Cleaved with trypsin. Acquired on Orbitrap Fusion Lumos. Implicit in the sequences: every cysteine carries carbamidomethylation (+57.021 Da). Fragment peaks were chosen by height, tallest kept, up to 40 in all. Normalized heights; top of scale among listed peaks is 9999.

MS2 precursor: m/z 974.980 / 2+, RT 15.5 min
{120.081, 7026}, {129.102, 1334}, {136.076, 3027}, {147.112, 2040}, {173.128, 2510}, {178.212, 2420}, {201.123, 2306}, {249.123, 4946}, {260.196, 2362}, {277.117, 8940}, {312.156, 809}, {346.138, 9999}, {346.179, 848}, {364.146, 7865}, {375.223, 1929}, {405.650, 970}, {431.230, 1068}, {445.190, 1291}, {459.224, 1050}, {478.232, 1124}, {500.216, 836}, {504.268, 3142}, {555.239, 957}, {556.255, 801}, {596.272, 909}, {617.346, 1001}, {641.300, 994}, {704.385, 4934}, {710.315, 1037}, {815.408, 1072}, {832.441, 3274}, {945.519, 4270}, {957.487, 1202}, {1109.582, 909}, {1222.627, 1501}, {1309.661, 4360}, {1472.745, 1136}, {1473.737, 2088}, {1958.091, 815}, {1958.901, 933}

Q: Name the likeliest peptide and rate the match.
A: {"FESIYSNYLQSIEDIK": "99%"}

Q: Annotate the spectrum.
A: y(1) = 147.112, y(2) = 260.196, y(3) = 375.223, y(4) = 504.268, y(5) = 617.346, y(6) = 704.385, y(7) = 832.441, y(8) = 945.519, y(10) = 1222.627, y(11) = 1309.661, y(12) = 1472.745, b(2) = 277.117, b(3) = 364.146, y(1)-H2O = 129.102, y(7)-NH3 = 815.408, b(3)-H2O = 346.138, b(4)-H2O = 459.224, a(2) = 249.123, int SI-CO = 173.128, int SI = 201.123, int SIED = 445.190, imm F = 120.081, imm Y = 136.076

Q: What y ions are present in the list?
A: y1, y2, y3, y4, y5, y6, y7, y8, y10, y11 and y12.

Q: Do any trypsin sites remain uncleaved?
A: No missed sites.

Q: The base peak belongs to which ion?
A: The ion at m/z 346.138 is b(3)-H2O, corresponding to the first 3 residues (FES), charge 1+ after loss of water.